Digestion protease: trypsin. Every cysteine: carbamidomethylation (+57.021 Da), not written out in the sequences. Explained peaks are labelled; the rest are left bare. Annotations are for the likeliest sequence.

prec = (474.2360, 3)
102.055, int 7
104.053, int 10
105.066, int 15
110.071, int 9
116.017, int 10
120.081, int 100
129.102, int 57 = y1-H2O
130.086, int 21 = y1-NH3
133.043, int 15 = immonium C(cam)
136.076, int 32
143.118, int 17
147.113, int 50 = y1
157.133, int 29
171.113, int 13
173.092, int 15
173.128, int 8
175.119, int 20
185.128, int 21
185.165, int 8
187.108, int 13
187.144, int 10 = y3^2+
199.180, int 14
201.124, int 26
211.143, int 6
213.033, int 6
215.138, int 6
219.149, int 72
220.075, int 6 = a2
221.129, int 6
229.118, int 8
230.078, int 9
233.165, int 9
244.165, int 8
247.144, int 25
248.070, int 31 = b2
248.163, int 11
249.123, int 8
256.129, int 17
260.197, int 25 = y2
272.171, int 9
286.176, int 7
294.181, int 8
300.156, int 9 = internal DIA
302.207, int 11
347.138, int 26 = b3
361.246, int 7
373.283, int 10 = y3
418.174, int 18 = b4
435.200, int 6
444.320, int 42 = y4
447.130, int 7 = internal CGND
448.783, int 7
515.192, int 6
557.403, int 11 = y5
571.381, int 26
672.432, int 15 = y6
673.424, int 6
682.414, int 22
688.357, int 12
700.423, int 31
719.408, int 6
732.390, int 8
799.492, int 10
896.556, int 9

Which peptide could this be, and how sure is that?
1. SCVACGNDIALIK: 99%

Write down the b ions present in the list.
b2, b3 and b4.

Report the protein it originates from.
Chymotrypsin-like elastase family member 3A (CELA3A, P09093, Homo sapiens), residues 116 to 128 (shared; other genes: 1).

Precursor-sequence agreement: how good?
The calculated m/z is 474.2356, so the error is +0.8 ppm.